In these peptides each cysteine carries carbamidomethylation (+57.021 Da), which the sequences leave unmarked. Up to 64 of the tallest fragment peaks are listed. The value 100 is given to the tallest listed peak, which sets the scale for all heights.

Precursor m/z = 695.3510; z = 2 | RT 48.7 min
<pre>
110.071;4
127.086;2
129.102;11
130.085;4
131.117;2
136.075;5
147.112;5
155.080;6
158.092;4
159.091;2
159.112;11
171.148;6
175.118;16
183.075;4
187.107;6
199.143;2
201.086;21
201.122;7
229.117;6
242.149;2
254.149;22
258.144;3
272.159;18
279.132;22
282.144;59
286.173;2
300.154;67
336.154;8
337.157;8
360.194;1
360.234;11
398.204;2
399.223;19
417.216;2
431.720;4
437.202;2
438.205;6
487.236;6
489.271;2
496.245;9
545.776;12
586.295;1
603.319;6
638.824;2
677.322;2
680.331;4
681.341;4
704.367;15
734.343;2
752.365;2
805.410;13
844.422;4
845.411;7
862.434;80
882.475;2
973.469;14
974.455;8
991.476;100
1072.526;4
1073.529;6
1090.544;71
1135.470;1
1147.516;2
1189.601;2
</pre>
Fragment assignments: y1 +R (175.12), y3 +GK (360.23), y4 +E (489.27), y5 +N (603.32), y6 +T (704.37), y7 +T (805.41), y8 +G (862.43), y8++ (431.72), y9 +E (991.48), y9++ (496.25), y10 +V (1090.54), y10++ (545.78), y11 +V (1189.60), y12++ +S (638.82), b2 +(+42.01)-AS (201.09), b3 +V (300.15), b4 +V (399.22), y1-NH3 (158.09), y5-NH3 (586.30), y8-H2O (844.42), y8-NH3 (845.41), y9-H2O (973.47), y9-NH3 (974.46), y9-H2O++ (487.24), y10-H2O (1072.53), b2-H2O (183.08), b3-H2O (282.14), a3 (272.16), SV-CO internal (159.11), VV-CO internal (171.15), SV internal (187.11), VV internal (199.14), VE-CO internal (201.12), VE internal (229.12), SVV internal (286.17), y10-H2O iso1 (1073.53)
Peptide candidates: {"(+42.01)-ASVVEGTTNEGKR": "confident"}
Modified residues: acetylation on the N-terminus
Calculated mass: 1388.6896 Da
Mass error: -1.5 ppm
Cleavages seen: 11 of 12
From protein: UspA domain-containing protein (MEDL_14595, A0A8S3QZ01)
Stretches of unproven order: G11-K12

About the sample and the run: Taxonomy: Mytilus edulis. Sample conditions: material: digestive gland mitochondria; extract: phosphoprotein enrichment; treatment: hypoxia-reoxygenation (10 min anoxia, 15 min reoxygenation). Proteins were digested with trypsin. The mass spectrometer was Q Exactive.